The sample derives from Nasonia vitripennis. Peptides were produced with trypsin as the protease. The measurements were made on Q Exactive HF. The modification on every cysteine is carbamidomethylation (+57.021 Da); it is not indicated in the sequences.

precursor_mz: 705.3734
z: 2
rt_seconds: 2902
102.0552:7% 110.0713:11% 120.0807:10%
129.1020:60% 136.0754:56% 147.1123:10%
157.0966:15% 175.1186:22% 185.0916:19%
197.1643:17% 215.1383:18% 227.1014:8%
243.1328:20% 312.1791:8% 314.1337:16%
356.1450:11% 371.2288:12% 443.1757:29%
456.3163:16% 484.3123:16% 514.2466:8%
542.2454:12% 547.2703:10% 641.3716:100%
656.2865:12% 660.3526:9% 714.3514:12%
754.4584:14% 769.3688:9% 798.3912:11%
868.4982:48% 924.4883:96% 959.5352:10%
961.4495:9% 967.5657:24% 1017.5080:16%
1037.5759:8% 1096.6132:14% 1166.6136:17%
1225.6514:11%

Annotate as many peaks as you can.
175.1186 -> y1; 641.3716 -> y5; 754.4584 -> y6; 868.4982 -> y7; 967.5657 -> y8; 1096.6132 -> y9; 1225.6514 -> y10; 185.0916 -> b2; 314.1337 -> b3; 443.1757 -> b4; 542.2454 -> b5; 656.2865 -> b6; 769.3688 -> b7; 157.0966 -> a2; 514.2466 -> a5; 227.1014 -> PE internal; 356.1450 -> PEE internal; 102.0552 -> immonium E

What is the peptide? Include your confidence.
SPEEVNIPLQQR - confident
Likely co-fragmented peptide: KIEIPLPNEQAR (2+), giving 371.2288 -> b3; 484.3123 -> b4; 714.3514 -> y6; 924.4883 -> y8; 1037.5759 -> y9; 1166.6136 -> y10